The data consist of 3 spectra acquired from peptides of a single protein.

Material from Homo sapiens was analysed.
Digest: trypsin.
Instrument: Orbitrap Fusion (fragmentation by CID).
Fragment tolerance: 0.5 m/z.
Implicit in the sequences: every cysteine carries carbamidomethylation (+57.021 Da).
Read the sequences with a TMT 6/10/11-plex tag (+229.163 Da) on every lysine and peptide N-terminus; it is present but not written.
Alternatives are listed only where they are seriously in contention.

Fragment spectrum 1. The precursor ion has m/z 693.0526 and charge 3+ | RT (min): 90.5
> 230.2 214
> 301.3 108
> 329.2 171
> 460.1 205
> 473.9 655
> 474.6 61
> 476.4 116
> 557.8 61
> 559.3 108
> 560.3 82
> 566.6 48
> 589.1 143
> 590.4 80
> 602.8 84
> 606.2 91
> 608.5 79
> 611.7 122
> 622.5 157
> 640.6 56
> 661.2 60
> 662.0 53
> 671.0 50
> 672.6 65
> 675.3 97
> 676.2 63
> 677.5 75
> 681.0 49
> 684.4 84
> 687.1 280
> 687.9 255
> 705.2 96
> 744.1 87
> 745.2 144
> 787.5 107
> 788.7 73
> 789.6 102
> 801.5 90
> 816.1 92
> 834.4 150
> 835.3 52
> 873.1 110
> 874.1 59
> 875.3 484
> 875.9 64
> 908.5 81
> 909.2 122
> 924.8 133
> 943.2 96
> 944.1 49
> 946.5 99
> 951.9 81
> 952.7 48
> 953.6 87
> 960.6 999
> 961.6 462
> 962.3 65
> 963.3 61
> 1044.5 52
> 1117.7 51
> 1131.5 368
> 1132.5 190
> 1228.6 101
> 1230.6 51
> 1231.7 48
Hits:
- VFLKPAEENSGNASR	confident
Peaks accounted for: 301.3 (a1), 329.2 (b1), 473.9 (b4^2), 476.4 (b2), 622.5 (b7^2), 705.2 (y7), 744.1 (b9^2), 745.2 (y12^2), 787.5 (b10^2), 801.5 (y13^2), 816.1 (b11^2), 834.4 (y8), 835.3 (y8 iso1), 873.1 (b12^2), 875.3 (y14^2), 908.5 (b13^2), 943.2 (b14-H2O^2), 946.5 (b4), 951.9 (b14^2), 1131.5 (y11), 1132.5 (y11 iso1)

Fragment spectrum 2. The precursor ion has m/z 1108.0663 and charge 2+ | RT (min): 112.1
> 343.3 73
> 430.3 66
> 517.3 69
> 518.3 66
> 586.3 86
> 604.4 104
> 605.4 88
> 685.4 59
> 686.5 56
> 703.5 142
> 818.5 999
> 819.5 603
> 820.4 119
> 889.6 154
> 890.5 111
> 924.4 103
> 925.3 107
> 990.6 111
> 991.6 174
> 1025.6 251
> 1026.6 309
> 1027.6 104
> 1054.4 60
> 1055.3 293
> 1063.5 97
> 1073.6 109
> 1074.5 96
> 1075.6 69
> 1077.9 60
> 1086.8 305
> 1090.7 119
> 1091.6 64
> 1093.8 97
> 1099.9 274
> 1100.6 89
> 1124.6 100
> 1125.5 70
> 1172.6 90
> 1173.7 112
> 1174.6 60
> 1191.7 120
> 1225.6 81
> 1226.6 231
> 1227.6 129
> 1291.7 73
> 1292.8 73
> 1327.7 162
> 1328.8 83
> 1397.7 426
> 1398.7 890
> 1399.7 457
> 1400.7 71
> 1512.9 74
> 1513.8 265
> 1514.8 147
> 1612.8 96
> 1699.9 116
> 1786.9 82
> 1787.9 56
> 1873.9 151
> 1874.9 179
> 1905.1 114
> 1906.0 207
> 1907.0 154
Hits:
- ISSSVDATTVTSQQCVFR	confident
Peaks accounted for: 343.3 (b1), 430.3 (b2), 517.3 (b3), 586.3 (b4-H2O), 604.4 (b4), 685.4 (b5-H2O), 703.5 (b5), 818.5 (b6), 819.5 (b6 iso1), 889.6 (b7), 890.5 (b7 iso1), 924.4 (y7), 990.6 (b8), 1025.6 (y8), 1073.6 (b9-H2O), 1124.6 (y9), 1125.5 (y9 iso1), 1172.6 (b10-H2O), 1225.6 (y10), 1291.7 (b11), 1292.8 (b11 iso1), 1397.7 (y12), 1512.9 (y13)

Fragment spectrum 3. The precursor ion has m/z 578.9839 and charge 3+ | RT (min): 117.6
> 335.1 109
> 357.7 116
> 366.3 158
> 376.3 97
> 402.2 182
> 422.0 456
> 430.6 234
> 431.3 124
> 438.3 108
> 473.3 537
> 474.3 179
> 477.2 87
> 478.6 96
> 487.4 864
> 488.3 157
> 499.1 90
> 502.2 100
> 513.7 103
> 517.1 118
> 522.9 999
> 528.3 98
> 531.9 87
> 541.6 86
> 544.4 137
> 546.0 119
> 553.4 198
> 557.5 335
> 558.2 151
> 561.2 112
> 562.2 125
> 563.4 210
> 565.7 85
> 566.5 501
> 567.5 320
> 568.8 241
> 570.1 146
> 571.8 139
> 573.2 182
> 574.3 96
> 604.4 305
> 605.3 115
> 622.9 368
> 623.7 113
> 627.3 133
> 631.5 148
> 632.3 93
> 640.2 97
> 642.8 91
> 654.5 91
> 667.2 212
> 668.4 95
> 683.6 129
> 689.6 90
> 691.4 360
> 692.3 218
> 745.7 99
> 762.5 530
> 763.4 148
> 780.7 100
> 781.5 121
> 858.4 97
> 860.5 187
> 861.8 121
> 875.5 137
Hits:
- SLSNTQLASMANLR	confident
Peaks accounted for: 402.2 (y3), 438.3 (y8^2), 473.3 (y4), 474.3 (y4 iso1), 487.4 (b7^2), 502.2 (y9^2), 522.9 (b8^2), 557.5 (b9-H2O^2), 566.5 (b9^2), 604.4 (y5), 605.3 (y5 iso1), 622.9 (b10-H2O^2), 631.5 (b4), 691.4 (y6), 762.5 (y7), 763.4 (y7 iso1), 860.5 (b6), 875.5 (y8)

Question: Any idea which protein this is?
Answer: Ligand-dependent nuclear receptor-interacting factor 1 (LRIF1, Q5T3J3).

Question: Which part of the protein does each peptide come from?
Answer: VFLKPAEENSGNASR (8-22), SLSNTQLASMANLR (428-441), ISSSVDATTVTSQQCVFR (510-527).

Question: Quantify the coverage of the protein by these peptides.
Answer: covered=47; length=769 residues; coverage=6%